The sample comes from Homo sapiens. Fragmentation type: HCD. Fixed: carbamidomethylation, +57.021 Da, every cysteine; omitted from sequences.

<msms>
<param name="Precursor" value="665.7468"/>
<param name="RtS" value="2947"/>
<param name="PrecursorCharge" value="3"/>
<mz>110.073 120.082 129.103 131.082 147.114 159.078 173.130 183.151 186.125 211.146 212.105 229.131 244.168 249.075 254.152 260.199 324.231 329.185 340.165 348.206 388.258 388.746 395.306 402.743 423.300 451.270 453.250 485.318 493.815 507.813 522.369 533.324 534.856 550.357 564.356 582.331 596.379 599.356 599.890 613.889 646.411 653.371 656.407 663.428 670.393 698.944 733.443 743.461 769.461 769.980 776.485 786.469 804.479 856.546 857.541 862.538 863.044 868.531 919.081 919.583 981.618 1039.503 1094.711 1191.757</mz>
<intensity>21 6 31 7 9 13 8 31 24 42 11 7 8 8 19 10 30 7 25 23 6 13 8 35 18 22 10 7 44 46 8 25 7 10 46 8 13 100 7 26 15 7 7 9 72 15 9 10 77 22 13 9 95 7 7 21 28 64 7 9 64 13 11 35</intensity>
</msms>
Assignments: 147.114 = y1 +K, 260.199 = y2 +L, 388.258 = y3 +Q, 599.356 = y5 +PN, 670.393 = y6 +A, 769.461 = y7 +V, 868.531 = y8 +V, 981.618 = y9 +L, 1094.711 = y10 +L, 1191.757 = y11 +P, 596.379 = y11^2+, 769.980 = y14^2+ +PLH, 862.538 = y16^2+ +GK, 919.081 = y17^2+ +L, 159.078 = b2 +AS, 329.185 = b4 +LG, 804.479 = b8, 402.743 = b8^2+, 451.270 = b9^2+ +P, 507.813 = b10^2+ +L, 564.356 = b11^2+ +L, 613.889 = b12^2+ +V, 663.428 = b13^2+ +V, 698.944 = b14^2+ +A, 129.103 = y1-H2O, 582.331 = y5-NH3, 653.371 = y6-NH3, 254.152 = b3-H2O, 786.469 = b8-H2O, 131.082 = a2, 244.168 = a3, 776.485 = a8, 183.151 = PL-CO internal, 186.125 = GK internal, 211.146 = PL internal, 212.105 = PN internal, 324.231 = PLL internal, 340.165 = PNQ internal, 348.206 = PLH internal, 423.300 = PLLV internal, 453.250 = PNQL internal, 522.369 = PLLVV internal, 110.073 = Imm-H, 863.044 = y16^2+ isotope, 919.583 = y17^2+ isotope
Best candidate: ASLGKPLHPLLVVAPNQLK
ID confidence: near certain
Modified residues: none; Calculated monoisotopic mass: 1994.2041 Da; Error: +7.3 ppm; Residues the ladder does not order: A1-S2, P6-H8, P15-N16